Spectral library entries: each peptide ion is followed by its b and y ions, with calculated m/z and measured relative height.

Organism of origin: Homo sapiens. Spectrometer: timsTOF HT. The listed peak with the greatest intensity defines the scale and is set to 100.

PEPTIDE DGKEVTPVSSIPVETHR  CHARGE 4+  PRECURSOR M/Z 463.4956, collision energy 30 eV
301.151; 46 = b3,
315.658; 50 = b6++,
364.185; 99 = b7++,
369.698; 52 = y6++,
413.226; 100 = y3,
430.193; 29 = b4,
529.262; 41 = b5,
542.268; 44 = y4,
630.309; 24 = b6,
641.337; 27 = y5,
727.362; 19 = b7,
738.389; 58 = y6,
851.473; 18 = y7,
938.505; 20 = y8,
1000.495; 31 = b10,
1025.537; 17 = y9,
1124.606; 21 = y10

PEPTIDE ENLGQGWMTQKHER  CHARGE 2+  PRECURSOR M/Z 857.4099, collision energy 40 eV
244.093; 92 = b2,
414.198; 59 = b4,
441.220; 45 = y3,
697.374; 100 = y5,
785.358; 60 = b7,
798.422; 46 = y6,
929.462; 61 = y7,
1172.563; 58 = y9,
1300.621; 59 = y10

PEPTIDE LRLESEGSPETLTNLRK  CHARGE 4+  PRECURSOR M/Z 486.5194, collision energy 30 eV
270.192; 76 = b2,
383.277; 100 = b3,
512.319; 50 = b4,
530.341; 72 = y4,
536.311; 60 = y9++,
599.351; 38 = b5,
631.389; 49 = y5,
728.394; 50 = b6,
744.473; 49 = y6,
785.415; 28 = b7,
845.520; 52 = y7,
872.447; 88 = b8,
974.563; 72 = y8

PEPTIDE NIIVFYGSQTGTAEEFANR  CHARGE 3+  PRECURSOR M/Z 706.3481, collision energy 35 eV
228.134; 70 = b2,
440.287; 45 = b4,
507.267; 23 = y4,
636.310; 34 = y5,
684.313; 62 = y13++,
765.353; 36 = y6,
836.390; 48 = y7,
994.459; 26 = y9,
1022.531; 100 = b9,
1095.506; 28 = y10

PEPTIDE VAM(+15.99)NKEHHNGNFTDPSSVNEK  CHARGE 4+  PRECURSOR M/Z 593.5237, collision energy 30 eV
380.695; 55 = y7++,
390.198; 38 = y3,
576.299; 62 = y5,
624.781; 63 = b11++,
663.331; 100 = y6,
875.411; 83 = y8,
1136.506; 78 = y20++

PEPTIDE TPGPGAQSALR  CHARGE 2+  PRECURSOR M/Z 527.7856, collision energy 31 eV
199.108; 35 = b2,
288.203; 17 = y2,
359.240; 16 = y3,
446.272; 7 = y4,
574.331; 43 = y5,
609.299; 26 = b7,
645.368; 9 = y6,
696.331; 5 = b8,
702.389; 23 = y7,
767.368; 8 = b9,
799.442; 31 = y8,
856.464; 100 = y9,
880.452; 11 = b10,
953.516; 11 = y10